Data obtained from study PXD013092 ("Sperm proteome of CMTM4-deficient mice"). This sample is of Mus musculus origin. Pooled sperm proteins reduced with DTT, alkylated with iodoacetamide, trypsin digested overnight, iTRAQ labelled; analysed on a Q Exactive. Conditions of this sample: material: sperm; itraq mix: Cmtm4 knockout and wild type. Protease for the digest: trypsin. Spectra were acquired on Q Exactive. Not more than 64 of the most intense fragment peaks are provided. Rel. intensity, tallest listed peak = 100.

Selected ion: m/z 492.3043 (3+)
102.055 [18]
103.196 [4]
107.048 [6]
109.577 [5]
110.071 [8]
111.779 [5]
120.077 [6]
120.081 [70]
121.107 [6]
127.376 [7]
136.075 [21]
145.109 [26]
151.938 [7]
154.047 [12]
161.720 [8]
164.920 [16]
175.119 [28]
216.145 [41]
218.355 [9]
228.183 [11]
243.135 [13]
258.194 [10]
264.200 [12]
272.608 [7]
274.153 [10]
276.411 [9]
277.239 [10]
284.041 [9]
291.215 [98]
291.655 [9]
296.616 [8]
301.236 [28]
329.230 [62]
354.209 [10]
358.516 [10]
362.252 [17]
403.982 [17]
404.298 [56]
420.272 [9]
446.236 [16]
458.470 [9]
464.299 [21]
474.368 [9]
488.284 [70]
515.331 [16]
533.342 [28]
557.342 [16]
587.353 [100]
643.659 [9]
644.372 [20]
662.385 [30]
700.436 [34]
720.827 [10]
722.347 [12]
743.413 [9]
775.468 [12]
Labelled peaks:
  291.215 y1
  404.298 y2
  533.342 y3
  662.385 y4
  775.468 y5
  258.194 b1
  488.284 b3
  587.353 b4
  700.436 b5
  515.331 y3-H2O
  644.372 y4-H2O
  243.135 int(LE)
  102.055 immonium E
  145.109 whole tag
Putative peptide: [iTRAQ4plex]-LTEVILEELK[iTRAQ4plex]
Confidence in the match: almost certain
Mods: an iTRAQ 4-plex tag on the N-terminus and an iTRAQ 4-plex tag on K10
Calculated monoisotopic mass: 1473.8898 Da
Precursor mass error: +0.9 ppm
Share of listed intensity explained: 47%
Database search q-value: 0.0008
Protein: Coiled-coil domain-containing protein 87 (Ccdc87, Q8CDL9)
Protein positions: 83-92
Organism: Mus musculus
Neutral mass: 1473.891 Da
Residues whose order the peaks leave open: T2-E3